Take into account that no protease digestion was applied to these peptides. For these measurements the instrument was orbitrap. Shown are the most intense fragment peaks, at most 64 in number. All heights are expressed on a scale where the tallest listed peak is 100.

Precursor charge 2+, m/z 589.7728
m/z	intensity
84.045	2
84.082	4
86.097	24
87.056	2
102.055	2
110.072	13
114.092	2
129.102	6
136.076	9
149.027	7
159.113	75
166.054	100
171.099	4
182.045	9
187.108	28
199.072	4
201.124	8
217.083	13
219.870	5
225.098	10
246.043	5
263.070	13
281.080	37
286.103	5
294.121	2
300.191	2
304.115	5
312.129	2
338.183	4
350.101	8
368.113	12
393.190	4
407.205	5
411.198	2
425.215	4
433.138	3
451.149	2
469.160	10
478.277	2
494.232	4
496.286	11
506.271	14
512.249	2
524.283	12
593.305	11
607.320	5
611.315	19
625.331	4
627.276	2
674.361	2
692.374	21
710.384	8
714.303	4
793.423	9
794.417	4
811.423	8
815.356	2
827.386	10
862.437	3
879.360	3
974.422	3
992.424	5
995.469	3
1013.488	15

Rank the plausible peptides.
SVISHSVTSDM(+15.99)
P(correct): 0.99

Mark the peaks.
166.054 -> y1; 281.080 -> y2; 368.113 -> y3; 469.160 -> y4; 879.360 -> y8; 187.108 -> b2; 300.191 -> b3; 524.283 -> b5; 611.315 -> b6; 710.384 -> b7; 1013.488 -> b10; 102.055 -> y1-CH4SO; 217.083 -> y2-CH4SO; 263.070 -> y2-H2O; 304.115 -> y3-CH4SO; 350.101 -> y3-H2O; 451.149 -> y4-H2O; 815.356 -> y8-CH4SO; 974.422 -> y9-H2O; 506.271 -> b5-H2O; 593.305 -> b6-H2O; 692.374 -> b7-H2O; 793.423 -> b8-H2O; 159.113 -> a2; 496.286 -> a5; 201.124 -> internal-IS; 225.098 -> internal-SH; 294.121 -> internal-SHS-H2O; 312.129 -> internal-SHS; 338.183 -> internal-ISH; 411.198 -> internal-SHSV; 425.215 -> internal-ISHS; 86.097 -> immonium L/I; 110.072 -> immonium H

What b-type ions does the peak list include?
b2, b3, b5, b6, b7 and b10.

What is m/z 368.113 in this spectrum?
The ion observed at m/z 368.113 is y3. It represents the last 3 residues (SDM), charge 1+.